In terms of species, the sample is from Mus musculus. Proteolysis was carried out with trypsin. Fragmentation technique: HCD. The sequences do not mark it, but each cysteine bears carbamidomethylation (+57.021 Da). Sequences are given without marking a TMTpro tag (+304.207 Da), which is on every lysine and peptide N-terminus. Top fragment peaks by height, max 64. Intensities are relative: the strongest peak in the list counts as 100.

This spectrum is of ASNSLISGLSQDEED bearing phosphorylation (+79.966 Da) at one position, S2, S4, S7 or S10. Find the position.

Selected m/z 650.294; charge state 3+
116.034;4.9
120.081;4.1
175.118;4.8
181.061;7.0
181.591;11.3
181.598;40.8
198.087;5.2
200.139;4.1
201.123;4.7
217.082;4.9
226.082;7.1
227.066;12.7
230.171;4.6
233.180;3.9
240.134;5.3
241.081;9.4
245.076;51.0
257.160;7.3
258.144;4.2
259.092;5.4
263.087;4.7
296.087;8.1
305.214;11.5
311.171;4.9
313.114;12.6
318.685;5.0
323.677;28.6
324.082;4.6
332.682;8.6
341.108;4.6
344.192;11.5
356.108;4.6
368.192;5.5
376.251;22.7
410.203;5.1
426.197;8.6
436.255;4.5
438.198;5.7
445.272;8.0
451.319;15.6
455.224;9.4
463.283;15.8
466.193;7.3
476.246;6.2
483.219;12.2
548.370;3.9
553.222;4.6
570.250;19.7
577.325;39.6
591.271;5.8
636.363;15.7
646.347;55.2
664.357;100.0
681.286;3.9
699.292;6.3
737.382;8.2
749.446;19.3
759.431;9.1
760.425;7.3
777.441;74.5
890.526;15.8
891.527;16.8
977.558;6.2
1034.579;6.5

A modification at S10 accounts for b7 at 977.558 and b8 at 1034.579, whereas one at S7 does not. b4 at 664.357, b5 at 777.441 and b6 at 890.526 can be explained by S10 but not by S4. The ion evidence from b3 at 577.325, b4 at 664.357 and b5 at 777.441 matches a modified S10 and not a modification on S2. The modification lies on S10, hence ASNSLISGLS(+79.97)QDEED.

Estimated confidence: 0.98
Ions assigned: y1-H2O (116.034) | internal-SL (201.123) | internal-ISG-H2O (240.134) | internal-EE-H2O (241.081) | y2-H2O (245.076) | internal-ISG (258.144) | internal-EE (259.092) | y2 (263.087) | tag ion (305.214) | b1 (376.251) | b2-H2O (445.272) | b2 (463.283) | b3 (577.325) | a4 (636.363) | b4-H2O (646.347) | b4 (664.357) | a5 (749.446) | b5-H2O (759.431) | b5 (777.441) | b6 (890.526) | b6 M+1 (891.527) | b7 (977.558) | b8 (1034.579)